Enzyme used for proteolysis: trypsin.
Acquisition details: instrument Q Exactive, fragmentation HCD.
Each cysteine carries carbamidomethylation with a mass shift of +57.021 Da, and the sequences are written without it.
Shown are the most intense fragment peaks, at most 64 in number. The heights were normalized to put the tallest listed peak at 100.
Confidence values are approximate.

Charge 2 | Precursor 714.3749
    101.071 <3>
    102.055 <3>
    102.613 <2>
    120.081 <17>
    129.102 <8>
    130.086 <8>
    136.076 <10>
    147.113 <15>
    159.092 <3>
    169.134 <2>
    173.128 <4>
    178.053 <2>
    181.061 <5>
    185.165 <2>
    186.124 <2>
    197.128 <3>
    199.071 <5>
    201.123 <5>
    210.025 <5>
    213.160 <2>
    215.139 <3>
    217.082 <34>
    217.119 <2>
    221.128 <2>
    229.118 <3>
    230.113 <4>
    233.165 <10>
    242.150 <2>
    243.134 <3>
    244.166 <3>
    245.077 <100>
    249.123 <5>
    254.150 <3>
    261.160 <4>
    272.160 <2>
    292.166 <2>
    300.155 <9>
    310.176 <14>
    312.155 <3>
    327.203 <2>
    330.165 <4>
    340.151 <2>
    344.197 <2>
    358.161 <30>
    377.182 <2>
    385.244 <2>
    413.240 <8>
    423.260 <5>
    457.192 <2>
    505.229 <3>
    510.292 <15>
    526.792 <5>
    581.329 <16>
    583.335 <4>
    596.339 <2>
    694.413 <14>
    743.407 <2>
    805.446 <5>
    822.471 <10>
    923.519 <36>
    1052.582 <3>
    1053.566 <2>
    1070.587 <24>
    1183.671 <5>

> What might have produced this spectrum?
DELFTQIASLYK (99%)

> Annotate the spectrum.
Imm-Q 101.071
Imm-E 102.055
Imm-F 120.081
y(1)-H2O 129.102
y(1)-NH3 130.086
Imm-Y 136.076
y(1) 147.113
internal SL-CO 173.128
internal SL 201.123
internal EL-CO 215.139
a(2) 217.082
internal FT-CO 221.128
internal TQ 230.113
internal LF-CO 233.165
internal QI 242.150
internal EL 243.134
b(2) 245.077
internal FT 249.123
internal IAS-H2O 254.150
internal LF 261.160
internal IAS 272.160
y(2)-H2O 292.166
y(2) 310.176
a(3) 330.165
b(3)-H2O 340.151
b(3) 358.161
internal FTQ 377.182
internal IASL 385.244
y(3) 423.260
b(4) 505.229
y(4) 510.292
y(9)-H2O(2+) 526.792
y(5) 581.329
y(10)-H2O(2+) 583.335
y(6) 694.413
y(7)-NH3 805.446
y(7) 822.471
y(8) 923.519
y(9)-H2O 1052.582
y(9)-NH3 1053.566
y(9) 1070.587
y(10) 1183.671

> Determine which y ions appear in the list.
y1, y2, y3, y4, y5, y6, y7, y8, y9 and y10.

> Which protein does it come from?
ADP-ribosylhydrolase ARH1 (PLOB_00035784, A0ABN8MVT5), residues 79 to 90.

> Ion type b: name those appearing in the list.
b2, b3 and b4.

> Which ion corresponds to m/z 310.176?
The peak at m/z 310.176 is the ion y(2), which here means the last 2 residues (YK), charge 1+.